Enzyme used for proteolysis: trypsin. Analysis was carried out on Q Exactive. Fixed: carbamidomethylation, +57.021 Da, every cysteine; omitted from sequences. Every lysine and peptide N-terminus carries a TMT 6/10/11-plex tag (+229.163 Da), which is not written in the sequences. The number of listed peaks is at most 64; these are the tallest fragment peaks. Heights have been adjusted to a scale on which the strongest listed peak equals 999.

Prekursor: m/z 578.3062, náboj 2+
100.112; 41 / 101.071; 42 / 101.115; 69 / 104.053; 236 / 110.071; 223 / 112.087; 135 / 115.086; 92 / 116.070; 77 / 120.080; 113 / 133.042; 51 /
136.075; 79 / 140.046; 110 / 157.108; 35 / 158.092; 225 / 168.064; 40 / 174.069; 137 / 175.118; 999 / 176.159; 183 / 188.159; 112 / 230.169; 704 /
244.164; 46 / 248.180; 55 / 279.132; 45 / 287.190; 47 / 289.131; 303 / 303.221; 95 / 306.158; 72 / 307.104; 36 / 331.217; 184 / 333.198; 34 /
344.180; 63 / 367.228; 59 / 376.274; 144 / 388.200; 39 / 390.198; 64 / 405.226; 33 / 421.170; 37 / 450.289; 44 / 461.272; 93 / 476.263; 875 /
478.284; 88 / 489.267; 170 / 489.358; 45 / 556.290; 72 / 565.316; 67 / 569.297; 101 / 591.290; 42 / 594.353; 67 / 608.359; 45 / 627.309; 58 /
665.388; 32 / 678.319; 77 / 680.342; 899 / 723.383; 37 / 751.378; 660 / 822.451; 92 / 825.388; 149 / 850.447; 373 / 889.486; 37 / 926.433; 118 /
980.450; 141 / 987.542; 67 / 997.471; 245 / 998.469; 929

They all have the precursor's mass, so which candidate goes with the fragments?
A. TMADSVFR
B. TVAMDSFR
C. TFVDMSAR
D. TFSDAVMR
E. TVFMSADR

Chosen: D (TFSDAVMR). Matches among the b and y ions: 3 for A, 3 for B, 5 for C, 13 for D and 3 for E.

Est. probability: 99%
Annotation:
175.118  y1
306.158  y2
405.226  y3
476.263  y4
591.290  y5
678.319  y6
825.388  y7
331.217  b1
478.284  b2
565.316  b3
680.342  b4
751.378  b5
850.447  b6
157.108  y1-H2O
158.092  y1-NH3
289.131  y2-NH3
388.200  y3-NH3
303.221  a1
450.289  a2
723.383  a5
822.451  a6
569.297  prec-H2O++
421.170  int. FSDA
104.053  Imm-M
112.087  Imm-R-NH3
120.080  Imm-F
230.169  cleaved tag